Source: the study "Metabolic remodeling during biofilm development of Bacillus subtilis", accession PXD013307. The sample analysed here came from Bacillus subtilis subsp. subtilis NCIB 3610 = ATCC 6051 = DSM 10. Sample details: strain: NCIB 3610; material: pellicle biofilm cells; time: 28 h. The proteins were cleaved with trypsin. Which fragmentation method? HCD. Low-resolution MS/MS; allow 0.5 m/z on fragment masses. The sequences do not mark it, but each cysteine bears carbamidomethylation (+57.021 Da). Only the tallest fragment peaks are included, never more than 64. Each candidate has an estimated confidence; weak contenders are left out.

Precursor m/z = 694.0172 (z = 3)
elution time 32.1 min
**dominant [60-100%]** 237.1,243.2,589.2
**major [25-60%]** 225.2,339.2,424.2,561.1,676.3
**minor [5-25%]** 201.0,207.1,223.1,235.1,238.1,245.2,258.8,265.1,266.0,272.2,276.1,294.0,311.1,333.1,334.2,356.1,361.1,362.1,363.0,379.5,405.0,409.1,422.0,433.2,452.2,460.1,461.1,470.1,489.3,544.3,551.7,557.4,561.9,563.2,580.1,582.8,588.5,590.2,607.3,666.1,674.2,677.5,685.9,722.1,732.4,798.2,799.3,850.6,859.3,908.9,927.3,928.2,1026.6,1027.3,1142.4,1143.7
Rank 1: TYVGTTDTVYKEALEHPR 0.90
Precursor error: +1.2 ppm
Cleavages seen: 5 of 17
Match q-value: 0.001
Observed mass: 2079.030 Da
Order not fixed by the main ion series: T1-Y2, G4-V9, Y10-E15, P17-R18
Assigned peaks: a2+ at 237.1; b2+ at 265.1; y2+ at 272.2; y3+ at 409.1; y15++ at 859.3; y16++ at 908.9; y9+ at 1142.4